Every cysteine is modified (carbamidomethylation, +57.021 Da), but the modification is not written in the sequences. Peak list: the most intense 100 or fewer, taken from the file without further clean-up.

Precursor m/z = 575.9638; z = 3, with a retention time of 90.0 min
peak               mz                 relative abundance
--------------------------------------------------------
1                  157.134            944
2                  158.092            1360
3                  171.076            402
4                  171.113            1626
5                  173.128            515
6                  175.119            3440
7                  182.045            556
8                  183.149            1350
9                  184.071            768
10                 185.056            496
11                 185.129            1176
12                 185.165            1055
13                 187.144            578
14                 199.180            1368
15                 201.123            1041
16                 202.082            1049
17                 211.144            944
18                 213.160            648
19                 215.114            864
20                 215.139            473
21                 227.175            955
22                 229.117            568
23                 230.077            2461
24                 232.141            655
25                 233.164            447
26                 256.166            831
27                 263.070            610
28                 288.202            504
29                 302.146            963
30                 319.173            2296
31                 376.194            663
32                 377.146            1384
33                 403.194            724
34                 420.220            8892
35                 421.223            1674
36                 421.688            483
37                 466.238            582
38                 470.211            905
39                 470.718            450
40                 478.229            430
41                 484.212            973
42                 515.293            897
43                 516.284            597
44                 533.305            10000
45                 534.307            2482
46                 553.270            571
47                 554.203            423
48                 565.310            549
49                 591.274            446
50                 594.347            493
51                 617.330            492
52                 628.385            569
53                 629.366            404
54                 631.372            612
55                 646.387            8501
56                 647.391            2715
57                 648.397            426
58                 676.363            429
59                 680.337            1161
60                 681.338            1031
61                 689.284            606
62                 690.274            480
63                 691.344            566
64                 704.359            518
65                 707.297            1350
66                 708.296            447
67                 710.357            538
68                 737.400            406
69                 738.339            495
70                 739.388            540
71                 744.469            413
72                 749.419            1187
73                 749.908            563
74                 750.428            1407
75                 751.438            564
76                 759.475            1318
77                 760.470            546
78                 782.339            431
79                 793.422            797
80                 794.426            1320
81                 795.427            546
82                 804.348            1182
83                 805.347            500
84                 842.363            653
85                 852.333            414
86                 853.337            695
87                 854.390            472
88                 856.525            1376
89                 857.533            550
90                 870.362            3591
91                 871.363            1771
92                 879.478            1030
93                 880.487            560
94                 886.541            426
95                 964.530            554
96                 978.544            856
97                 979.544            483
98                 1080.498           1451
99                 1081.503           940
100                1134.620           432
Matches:
1. NDFSKDYPIILTSGR (confident)
Mods: none | Intensity explained: 65% | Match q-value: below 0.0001
Matched peaks:
  158.092 y1-NH3
  175.119 y1
  183.149 internal PI-CO
  187.144 internal LT-CO
  199.180 internal II-CO
  202.082 a2
  211.144 internal PI
  215.114 y2-NH3
  215.139 internal LT
  227.175 internal II
  230.077 b2
  232.141 y2
  302.146 y3-NH3
  319.173 y3
  377.146 b3
  403.194 y4-NH3
  420.220 y4
  421.223 y4 13C
  478.229 internal DFSK
  484.212 b8²⁺
  515.293 y5-H2O
  533.305 y5
  534.307 y5 13C
  629.366 y6-NH3
  646.387 y6
  647.391 y6 13C
  648.397 y6 13C2
  689.284 b6-H2O
  690.274 b6-NH3
  704.359 b12²⁺
  707.297 b6
  708.296 b6 13C
  759.475 y7
  842.363 a7
  853.337 b7-NH3
  856.525 y8
  857.533 y8 13C
  870.362 b7
  871.363 b7 13C
  1080.498 b9
  1081.503 b9 13C
  1134.620 y10

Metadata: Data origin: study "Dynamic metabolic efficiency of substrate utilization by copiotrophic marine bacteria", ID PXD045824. The study's record names Alteromonas macleodii and Ruegeria pomeroyi DSS-3. The sample: strain: DSS-3; material: cells; medium: glucose + acetate. The protein sample was treated with trypsin for digestion. Mass spectrometer: Orbitrap Fusion.